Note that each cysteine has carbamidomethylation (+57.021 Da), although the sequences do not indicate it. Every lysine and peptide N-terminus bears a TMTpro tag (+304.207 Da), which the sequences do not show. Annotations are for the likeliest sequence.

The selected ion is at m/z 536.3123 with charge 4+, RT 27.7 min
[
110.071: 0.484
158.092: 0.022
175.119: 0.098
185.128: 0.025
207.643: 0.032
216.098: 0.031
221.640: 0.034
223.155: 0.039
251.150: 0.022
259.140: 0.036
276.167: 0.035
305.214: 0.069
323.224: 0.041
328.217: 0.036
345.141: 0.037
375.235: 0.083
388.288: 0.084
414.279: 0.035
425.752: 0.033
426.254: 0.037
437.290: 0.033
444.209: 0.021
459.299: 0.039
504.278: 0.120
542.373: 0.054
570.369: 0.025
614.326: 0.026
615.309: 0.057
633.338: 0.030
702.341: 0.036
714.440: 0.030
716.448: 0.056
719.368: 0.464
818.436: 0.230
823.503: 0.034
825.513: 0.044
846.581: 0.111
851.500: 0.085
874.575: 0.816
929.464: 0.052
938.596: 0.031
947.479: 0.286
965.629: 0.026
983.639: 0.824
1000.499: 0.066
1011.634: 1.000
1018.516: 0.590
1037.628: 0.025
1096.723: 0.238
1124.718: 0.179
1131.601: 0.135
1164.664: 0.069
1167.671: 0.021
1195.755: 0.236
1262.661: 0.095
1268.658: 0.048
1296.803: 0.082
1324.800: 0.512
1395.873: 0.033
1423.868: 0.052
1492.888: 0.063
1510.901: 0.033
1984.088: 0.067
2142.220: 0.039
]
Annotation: 175.119 [y1] | 276.167 [y2] | 375.235 [y3] | 504.278 [y4] | 719.368 [y6] | 818.436 [y7] | 947.479 [y8] | 1018.516 [y9] | 1131.601 [y10] | 1268.658 [y11] | 221.640 [b1++] | 874.575 [b2] | 1011.634 [b3] | 1124.718 [b4] | 1195.755 [b5] | 1324.800 [b6] | 1423.868 [b7] | 1510.901 [b8] | 158.092 [y1-NH3] | 259.140 [y2-NH3] | 614.326 [y5-H2O] | 615.309 [y5-NH3] | 702.341 [y6-NH3] | 929.464 [y8-H2O] | 1000.499 [y9-H2O] | 1492.888 [b8-H2O] | 414.279 [a1] | 846.581 [a2] | 983.639 [a3] | 1096.723 [a4] | 1296.803 [a6] | 1395.873 [a7] | 2142.220 [p] | 185.128 [internal IA] | 216.098 [internal SQ] | 223.155 [internal HI-CO] | 251.150 [internal HI] | 345.141 [internal SQE] | 444.209 [internal EVSQ] | 542.373 [internal KH-CO] | 570.369 [internal KH] | 110.071 [imm H] | 305.214 [whole tag]
Putative IDs:
* HKHIAEVSQEVTR (99%)
Modifications: only the fixed ones; Mass error: -0.1 ppm; Bond coverage: 12 of 12; Protein: Syntaxin-binding protein 1 (Stxbp1, P61765); Position in protein: 293-305; Taxon: Rattus norvegicus; Measured neutral mass: 2141.220 Da; Residues whose order the peaks leave open: none

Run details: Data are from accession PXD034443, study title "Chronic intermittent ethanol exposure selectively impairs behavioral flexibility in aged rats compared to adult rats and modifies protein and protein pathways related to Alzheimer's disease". Sample organism: Rattus norvegicus. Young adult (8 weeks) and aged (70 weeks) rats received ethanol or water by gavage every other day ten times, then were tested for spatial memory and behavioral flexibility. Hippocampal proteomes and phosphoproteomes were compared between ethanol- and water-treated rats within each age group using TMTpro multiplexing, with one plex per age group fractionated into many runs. Sample conditions: material: hippocampus; time: aged (70 weeks old at start); tmt mix: ethanol gavage and water gavage rats; fraction: 4. The proteins were cleaved with trypsin. These spectra were measured on Q Exactive HF.